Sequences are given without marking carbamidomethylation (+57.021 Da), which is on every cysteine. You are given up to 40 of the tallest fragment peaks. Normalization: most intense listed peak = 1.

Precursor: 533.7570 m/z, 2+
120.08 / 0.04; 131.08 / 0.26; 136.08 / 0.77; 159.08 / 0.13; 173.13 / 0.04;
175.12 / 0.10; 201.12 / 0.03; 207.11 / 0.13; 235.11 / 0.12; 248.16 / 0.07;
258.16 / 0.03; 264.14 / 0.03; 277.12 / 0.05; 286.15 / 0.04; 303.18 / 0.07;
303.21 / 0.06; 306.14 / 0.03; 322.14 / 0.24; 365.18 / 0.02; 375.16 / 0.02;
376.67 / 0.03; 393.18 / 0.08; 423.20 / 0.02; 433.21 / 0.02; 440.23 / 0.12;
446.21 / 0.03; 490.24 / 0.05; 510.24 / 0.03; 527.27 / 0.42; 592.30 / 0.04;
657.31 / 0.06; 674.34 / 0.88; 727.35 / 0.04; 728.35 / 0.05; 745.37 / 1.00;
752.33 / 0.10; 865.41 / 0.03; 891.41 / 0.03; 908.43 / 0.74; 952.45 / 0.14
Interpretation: SAYAFSHQR
Probability correct: 99%
Alternative assignments: none
PTMs: none
Molecular formula: C47H67N15O14
Intensity explained: 89%
Bond coverage: 8 of 8
Precursor neutral mass: 1065.499 Da
Order taken from the database: none
Peak assignments:
120.08 / 0.04 <imm. F>; 131.08 / 0.26 <a2>; 136.08 / 0.77 <imm. Y>; 159.08 / 0.13 <b2>; 173.13 / 0.04 <?>;
175.12 / 0.10 <y1>; 201.12 / 0.03 <?>; 207.11 / 0.13 <internal-AY-CO>; 235.11 / 0.12 <internal-AY>; 248.16 / 0.07 <?>;
258.16 / 0.03 <?>; 264.14 / 0.03 <y4++>; 277.12 / 0.05 <?>; 286.15 / 0.04 <y2-NH3>; 303.18 / 0.07 <y2>;
303.21 / 0.06 <?>; 306.14 / 0.03 <internal-AYA>; 322.14 / 0.24 <b3>; 365.18 / 0.02 <a4>; 375.16 / 0.02 <b4-H2O>;
376.67 / 0.03 <?>; 393.18 / 0.08 <b4>; 423.20 / 0.02 <y3-NH3>; 433.21 / 0.02 <?>; 440.23 / 0.12 <y3>;
446.21 / 0.03 <y7-NH3++>; 490.24 / 0.05 <y8++>; 510.24 / 0.03 <y4-NH3>; 527.27 / 0.42 <y4>; 592.30 / 0.04 <?>;
657.31 / 0.06 <y5-NH3>; 674.34 / 0.88 <y5>; 727.35 / 0.04 <?>; 728.35 / 0.05 <y6-NH3>; 745.37 / 1.00 <y6>;
752.33 / 0.10 <?>; 865.41 / 0.03 <?>; 891.41 / 0.03 <y7-NH3>; 908.43 / 0.74 <y7>; 952.45 / 0.14 <?>

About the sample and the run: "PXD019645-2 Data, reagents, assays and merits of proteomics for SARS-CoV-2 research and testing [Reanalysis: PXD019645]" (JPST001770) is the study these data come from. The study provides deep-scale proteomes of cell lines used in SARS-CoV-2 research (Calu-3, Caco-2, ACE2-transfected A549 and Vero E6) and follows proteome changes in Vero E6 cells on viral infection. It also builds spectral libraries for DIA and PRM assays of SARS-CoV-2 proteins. Peptides were produced with trypsin as the protease. These spectra were measured on Orbitrap Fusion Lumos.